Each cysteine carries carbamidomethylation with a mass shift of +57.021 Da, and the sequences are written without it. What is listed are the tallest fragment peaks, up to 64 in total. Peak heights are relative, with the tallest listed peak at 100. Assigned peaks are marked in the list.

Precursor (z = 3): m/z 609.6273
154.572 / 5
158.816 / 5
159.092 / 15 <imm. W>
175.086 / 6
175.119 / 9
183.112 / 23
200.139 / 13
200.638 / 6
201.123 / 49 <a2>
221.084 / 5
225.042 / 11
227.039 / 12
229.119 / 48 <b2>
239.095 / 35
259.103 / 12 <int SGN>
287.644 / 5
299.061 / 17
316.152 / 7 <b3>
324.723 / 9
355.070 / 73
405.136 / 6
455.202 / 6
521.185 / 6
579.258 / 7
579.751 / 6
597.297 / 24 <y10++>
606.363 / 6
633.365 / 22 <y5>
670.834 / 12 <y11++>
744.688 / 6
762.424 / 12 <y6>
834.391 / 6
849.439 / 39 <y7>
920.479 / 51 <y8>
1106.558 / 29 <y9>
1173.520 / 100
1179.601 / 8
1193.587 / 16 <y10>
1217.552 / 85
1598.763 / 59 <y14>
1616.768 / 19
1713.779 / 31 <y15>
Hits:
1. LDSGNFSWASEQTTRK (0.99)
Theoretical neutral mass: 1825.8595 Da; Mass error: +0.3 ppm; Intensity explained: 46%; Backbone bonds with an ion: 10 of 15; Organism: Caenorhabditis elegans; Measured neutral mass: 1825.860 Da; Stretches of unproven order: G4-N5, Q12-K16

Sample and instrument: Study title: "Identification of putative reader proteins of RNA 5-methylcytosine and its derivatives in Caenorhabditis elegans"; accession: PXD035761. Taxonomy: Caenorhabditis elegans. The sample: material: whole worm lysate, RNA bait pulldown; time: gravid adult; medium: NGM plates with E. coli HB101. The digestion used trypsin. Mass spectrometer used: Q Exactive. Processing: isotope clusters collapsed and converted to charge 1; other peaks left as measured.